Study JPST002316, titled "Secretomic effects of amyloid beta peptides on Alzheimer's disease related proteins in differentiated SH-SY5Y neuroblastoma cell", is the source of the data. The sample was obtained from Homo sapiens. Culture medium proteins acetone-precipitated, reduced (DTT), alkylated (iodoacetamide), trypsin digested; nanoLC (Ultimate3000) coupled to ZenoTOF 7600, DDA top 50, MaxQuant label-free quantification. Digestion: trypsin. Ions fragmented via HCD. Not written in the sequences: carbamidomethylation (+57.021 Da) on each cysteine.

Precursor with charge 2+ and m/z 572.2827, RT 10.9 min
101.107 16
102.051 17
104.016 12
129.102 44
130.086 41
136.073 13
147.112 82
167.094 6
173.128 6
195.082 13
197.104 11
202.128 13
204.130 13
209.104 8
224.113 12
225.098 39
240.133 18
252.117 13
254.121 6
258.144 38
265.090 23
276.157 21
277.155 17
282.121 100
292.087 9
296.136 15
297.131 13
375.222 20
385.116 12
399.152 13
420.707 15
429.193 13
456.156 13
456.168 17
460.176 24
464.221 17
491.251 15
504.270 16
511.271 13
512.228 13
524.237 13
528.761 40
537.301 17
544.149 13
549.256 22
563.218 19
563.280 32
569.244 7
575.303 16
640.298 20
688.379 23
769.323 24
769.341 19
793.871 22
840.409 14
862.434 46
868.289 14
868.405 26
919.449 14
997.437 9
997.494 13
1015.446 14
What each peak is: no assignments
Call: none found
Observed mass: 1142.551 Da